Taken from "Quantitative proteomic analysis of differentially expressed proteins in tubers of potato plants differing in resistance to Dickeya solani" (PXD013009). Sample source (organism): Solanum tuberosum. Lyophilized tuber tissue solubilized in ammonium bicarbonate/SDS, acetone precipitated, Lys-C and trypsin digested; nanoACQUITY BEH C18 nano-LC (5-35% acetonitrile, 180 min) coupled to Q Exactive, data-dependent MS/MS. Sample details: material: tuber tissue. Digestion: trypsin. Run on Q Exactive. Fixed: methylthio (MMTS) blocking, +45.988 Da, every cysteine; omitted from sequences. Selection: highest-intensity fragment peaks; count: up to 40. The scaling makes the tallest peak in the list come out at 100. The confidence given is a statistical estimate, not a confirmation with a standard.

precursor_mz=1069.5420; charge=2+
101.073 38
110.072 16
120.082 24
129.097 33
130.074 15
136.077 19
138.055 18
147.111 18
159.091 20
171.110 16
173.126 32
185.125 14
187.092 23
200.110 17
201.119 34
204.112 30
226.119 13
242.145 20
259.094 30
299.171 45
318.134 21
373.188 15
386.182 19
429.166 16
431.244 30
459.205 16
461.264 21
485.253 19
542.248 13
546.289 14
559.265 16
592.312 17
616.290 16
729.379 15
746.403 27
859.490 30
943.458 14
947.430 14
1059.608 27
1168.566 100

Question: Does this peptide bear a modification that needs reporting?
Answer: Modifications to report: none.

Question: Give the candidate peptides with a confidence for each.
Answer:
- VAQWMLQIPGATSYMGSIGK: 99%

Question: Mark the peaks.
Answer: y12 (1168.57), b3 (299.17), y5 (461.26), immonium W (159.09), immonium Y (136.08), b4 (485.25), AQW internal (386.18), y1 (147.11), y6 (592.31), b5 (616.29), b2 (171.11), QWML internal (559.27), b6 (729.38), MLQ internal (373.19), y9 (943.46), PGA internal (226.12)

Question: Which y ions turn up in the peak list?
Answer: y1, y5, y6, y9 and y12.

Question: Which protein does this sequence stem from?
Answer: Adenosine kinase (KY290_005685, A0ABQ7WEV5), residues 70 to 89.

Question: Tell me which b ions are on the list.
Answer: b2, b3, b4, b5 and b6.

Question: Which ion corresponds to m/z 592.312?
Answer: Peak at m/z 592.312, assigned y6: the last 6 residues (MGSIGK), charge 1+.